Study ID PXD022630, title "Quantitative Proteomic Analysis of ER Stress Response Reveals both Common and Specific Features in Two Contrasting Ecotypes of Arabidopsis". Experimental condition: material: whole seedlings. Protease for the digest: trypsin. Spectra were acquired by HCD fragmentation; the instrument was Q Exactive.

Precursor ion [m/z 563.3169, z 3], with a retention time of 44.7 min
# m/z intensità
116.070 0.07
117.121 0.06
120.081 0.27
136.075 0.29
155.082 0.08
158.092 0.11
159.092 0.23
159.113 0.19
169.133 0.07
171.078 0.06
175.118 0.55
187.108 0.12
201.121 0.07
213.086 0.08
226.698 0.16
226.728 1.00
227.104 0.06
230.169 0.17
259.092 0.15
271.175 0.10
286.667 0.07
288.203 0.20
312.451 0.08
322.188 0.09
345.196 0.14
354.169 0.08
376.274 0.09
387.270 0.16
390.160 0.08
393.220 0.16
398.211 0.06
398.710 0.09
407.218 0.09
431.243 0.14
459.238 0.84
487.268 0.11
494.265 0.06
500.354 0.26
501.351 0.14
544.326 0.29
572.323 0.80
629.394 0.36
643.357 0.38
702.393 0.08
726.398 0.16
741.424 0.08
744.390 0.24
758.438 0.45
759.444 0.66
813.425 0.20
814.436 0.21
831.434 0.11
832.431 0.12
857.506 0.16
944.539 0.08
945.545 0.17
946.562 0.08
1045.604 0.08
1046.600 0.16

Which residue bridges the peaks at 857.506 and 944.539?
That is a gap of 87.033, so it matches serine (S) (residue mass 87.032).

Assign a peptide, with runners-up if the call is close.
1) (+229.16)-DNLATSVEELVLR | 99%

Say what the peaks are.
158.092 (y1-NH3) | 159.113 (int. SV-CO) | 175.118 (y1) | 187.108 (int. SV) | 230.169 (whole tag) | 259.092 (int. EE) | 271.175 (y2-NH3) | 288.203 (y2) | 345.196 (b1) | 387.270 (y3) | 431.243 (a2) | 459.238 (b2) | 500.354 (y4) | 501.351 (y4 M+1) | 544.326 (a3) | 572.323 (b3) | 629.394 (y5) | 643.357 (b4) | 726.398 (b5-H2O) | 758.438 (y6) | 813.425 (b6-H2O) | 831.434 (b6) | 857.506 (y7) | 944.539 (y8)